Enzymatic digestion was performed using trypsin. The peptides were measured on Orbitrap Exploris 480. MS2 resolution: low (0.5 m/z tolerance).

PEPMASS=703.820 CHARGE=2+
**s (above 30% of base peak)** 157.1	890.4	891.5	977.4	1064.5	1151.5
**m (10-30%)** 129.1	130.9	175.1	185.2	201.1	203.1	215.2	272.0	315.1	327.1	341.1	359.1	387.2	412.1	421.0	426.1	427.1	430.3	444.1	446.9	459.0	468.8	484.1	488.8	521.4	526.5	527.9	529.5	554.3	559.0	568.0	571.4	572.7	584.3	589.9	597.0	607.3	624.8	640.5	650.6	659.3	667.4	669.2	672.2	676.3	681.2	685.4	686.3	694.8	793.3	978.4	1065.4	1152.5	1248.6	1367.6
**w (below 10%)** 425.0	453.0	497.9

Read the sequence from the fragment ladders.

The 2+ precursor at m/z 703.820 corresponds to a neutral mass of 1405.625 Da.

y series, read from the C-terminus, starting from water plus a proton (19.018):
y1 175.1: +156.1 = R
y3 387.2: +212.1 = perhaps D + P, or L/I + V (order unknown)
y4 444.1: +56.9 = G
y5 607.3: +163.2 = Y
y6 793.3: +186.0 = W
y7 890.4: +97.1 = P
y8 977.4: +87.0 = S
y9 1064.5: +87.1 = S
y10 1151.5: +87.0 = S
y11 1248.6: +97.1 = P
The last y ion falls 158.0 short of MH+, which corresponds to perhaps A + S, or G + T (order unknown)

These steps get as far as <158.0>PSSSPWYG<212.1>R, leaving the gaps open.

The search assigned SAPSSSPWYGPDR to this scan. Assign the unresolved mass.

- SA: calculated 158.069, observed 158.0
- PD: calculated 212.080, observed 212.1
Peptide mass: 1405.626 Da (calculated).

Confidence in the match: 0.99
Fragment annotation:
157.1 y1-H2O
175.1 y1
315.1 a4
387.2 y3
412.1 b5-H2O
430.3 b5
444.1 y4
607.3 y5
624.8 y11 2+
694.8 prec-H2O 2+
793.3 y6
890.4 y7
891.5 y7 13C
977.4 y8
978.4 y8 13C
1064.5 y9
1065.4 y9 13C
1151.5 y10
1152.5 y10 13C
1248.6 y11